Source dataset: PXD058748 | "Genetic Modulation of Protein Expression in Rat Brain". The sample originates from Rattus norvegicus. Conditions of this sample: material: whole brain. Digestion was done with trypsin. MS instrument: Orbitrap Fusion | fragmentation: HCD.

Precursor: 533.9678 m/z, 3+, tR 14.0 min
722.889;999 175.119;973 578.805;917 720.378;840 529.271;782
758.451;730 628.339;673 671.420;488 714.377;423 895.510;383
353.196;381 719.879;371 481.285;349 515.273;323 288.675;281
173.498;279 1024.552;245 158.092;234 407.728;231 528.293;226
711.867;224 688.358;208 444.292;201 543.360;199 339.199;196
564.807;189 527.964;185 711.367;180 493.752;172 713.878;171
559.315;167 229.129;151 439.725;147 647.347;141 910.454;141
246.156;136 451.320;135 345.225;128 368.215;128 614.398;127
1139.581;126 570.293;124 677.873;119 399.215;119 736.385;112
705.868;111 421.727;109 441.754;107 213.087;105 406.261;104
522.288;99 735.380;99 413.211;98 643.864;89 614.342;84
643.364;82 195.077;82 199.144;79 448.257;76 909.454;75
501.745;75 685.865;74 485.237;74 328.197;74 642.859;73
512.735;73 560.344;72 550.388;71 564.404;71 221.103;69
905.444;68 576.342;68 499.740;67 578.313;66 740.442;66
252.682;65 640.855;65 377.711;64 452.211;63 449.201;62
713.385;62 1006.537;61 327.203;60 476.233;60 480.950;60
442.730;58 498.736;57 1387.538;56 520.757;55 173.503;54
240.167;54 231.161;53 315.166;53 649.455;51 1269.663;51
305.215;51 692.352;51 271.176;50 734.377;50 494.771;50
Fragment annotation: 175.119 -> y1 +R, 246.156 -> y2 +A, 345.225 -> y3 +V, 444.292 -> y4 +V, 543.360 -> y5 +V, 614.398 -> y6 +A, 671.420 -> y7 +G, 758.451 -> y8 +S, 895.510 -> y9 +H, 448.257 -> y9 2+, 1024.552 -> y10 +E, 1139.581 -> y11 +D, 570.293 -> y11 2+, 231.161 -> b1 2+ +(tmtpro)-R, 576.342 -> b2 +D, 288.675 -> b2 2+, 353.196 -> b3 2+ +E, 421.727 -> b4 2+ +H, 493.752 -> b6 2+ +SG, 529.271 -> b7 2+ +A, 578.805 -> b8 2+ +V, 628.339 -> b9 2+ +V, 677.873 -> b10 2+ +V, 713.385 -> b11 2+ +A, 158.092 -> y1-NH3, 229.129 -> y2-NH3, 328.197 -> y3-NH3, 740.442 -> y8-H2O, 1006.537 -> y10-H2O, 559.315 -> b2-NH3, 688.358 -> b3-NH3, 413.211 -> b4-NH3 2+, 485.237 -> b6-NH3 2+, 520.757 -> b7-NH3 2+, 527.964 -> precursor-H2O 3+, 528.293 -> precursor-NH3 3+, 199.144 -> internal VV, 315.166 -> internal SGAV, 327.203 -> internal GAVV, 305.215 -> intact tag
Best hit: (tmtpro)-RDEHSGAVVVAR [secure]
Modified residues: a TMTpro tag on the N-terminus
Formula: C61[13C]7H115N21[15N]2O21
Monoisotopic mass: 1598.8813 Da
Explained intensity: 52%
Cleavages seen: 11 of 11
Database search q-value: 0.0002
Protein: MAGUK p55 subfamily member 3 (Mpp3, O88954)
Residues: 153-164